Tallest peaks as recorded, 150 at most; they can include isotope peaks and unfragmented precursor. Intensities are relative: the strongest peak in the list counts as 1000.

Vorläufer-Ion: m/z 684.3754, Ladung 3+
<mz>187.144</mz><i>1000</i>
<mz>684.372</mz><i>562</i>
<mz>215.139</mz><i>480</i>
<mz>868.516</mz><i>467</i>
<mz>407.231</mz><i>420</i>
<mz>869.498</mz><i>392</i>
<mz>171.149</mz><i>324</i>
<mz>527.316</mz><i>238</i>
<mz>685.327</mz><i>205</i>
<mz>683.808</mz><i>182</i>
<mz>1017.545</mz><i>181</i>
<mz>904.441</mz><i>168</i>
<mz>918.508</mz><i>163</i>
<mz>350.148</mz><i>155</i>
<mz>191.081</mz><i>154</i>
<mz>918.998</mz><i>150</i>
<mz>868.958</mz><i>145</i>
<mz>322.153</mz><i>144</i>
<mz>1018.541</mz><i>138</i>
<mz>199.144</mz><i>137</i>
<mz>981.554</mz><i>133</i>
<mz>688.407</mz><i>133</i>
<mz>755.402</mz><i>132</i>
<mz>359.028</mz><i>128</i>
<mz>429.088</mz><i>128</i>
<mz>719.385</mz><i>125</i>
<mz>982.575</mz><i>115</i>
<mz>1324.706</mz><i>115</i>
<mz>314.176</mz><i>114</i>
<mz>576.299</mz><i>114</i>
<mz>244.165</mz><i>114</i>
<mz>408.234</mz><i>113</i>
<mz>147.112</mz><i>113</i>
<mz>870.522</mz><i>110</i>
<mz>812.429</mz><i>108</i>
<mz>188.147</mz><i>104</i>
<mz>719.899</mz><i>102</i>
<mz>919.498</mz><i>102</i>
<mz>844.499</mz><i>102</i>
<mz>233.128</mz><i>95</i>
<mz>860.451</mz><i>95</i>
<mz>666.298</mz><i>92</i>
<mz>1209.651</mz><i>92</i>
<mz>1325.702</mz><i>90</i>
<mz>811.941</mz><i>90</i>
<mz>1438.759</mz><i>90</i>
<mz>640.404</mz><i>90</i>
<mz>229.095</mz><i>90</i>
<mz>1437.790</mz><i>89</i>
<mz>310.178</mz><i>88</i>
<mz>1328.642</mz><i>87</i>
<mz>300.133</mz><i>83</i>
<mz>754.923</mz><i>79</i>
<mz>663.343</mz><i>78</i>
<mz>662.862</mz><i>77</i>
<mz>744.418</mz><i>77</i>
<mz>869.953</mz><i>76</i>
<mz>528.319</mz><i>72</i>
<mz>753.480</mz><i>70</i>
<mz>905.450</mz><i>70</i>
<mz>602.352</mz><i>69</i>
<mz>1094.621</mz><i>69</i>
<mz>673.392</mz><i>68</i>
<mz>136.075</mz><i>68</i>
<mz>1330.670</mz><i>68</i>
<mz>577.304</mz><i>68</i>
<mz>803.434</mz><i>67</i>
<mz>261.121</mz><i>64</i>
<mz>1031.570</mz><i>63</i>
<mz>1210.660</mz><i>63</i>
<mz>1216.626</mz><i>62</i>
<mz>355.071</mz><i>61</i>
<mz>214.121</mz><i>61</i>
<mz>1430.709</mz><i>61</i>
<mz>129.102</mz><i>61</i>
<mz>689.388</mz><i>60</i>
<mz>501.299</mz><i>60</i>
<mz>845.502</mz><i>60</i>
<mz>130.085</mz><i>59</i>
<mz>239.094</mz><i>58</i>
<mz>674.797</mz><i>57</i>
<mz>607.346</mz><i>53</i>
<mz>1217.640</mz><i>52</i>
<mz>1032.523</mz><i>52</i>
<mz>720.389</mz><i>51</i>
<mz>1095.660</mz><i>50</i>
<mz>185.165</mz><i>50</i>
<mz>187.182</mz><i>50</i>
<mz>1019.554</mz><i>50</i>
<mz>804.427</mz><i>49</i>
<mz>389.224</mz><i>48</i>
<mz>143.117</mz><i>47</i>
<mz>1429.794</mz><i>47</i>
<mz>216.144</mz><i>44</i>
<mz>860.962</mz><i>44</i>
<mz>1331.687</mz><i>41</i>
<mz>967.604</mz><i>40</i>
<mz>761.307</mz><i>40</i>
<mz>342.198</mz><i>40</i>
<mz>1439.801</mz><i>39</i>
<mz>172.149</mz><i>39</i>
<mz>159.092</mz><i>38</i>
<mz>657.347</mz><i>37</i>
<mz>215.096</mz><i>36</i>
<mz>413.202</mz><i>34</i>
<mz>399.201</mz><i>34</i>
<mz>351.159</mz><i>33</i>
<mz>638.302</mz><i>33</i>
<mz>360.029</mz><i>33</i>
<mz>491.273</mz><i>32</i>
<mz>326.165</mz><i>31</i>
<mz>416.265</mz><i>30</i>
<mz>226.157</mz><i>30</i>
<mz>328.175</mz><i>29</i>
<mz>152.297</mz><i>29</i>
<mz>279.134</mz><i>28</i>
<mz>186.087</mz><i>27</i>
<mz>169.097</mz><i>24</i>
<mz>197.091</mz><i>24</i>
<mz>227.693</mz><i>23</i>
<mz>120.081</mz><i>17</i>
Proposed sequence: TLVNNALDDLHRPALPYK isolated at M+1 - confident, 99%
Modified residues: none
Elemental formula: C92H148N26O27
Bond coverage: 13 of 17
Precursor neutral mass: 2050.104 Da (M+1 peak)
Residues the ladder does not order: T1-L2, D9-L10, P13-L15
Matched peaks:
147.112 y1
310.178 y2
407.231 y3
688.407 y6
844.499 y7
981.554 y8
1209.651 y10
1324.706 y11
662.862 y11^2
1437.790 y12
719.385 y12^2
754.923 y13^2
811.941 y14^2
868.958 y15^2
918.508 y16^2
215.139 b2
129.102 y1-H2O
130.085 y1-NH3
803.434 y14-NH3^2
860.451 y15-NH3^2
187.144 a2
300.133 int(NNA)
399.201 int(VNNA)
136.075 immonium Y
188.147 a2 M+1
216.144 b2 M+1
408.234 y3 M+1
845.502 y7 M+1
1210.660 y10 M+1
1325.702 y11 M+1

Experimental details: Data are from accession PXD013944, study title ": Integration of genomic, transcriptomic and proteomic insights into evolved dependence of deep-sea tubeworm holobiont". Recorded for this sample: organism: Paraescarpia echinospica with endosymbiont; material: trophosome; setting: deep-sea cold seep. Cleavage enzyme: trypsin. The experiment used LTQ Orbitrap as its mass spectrometer.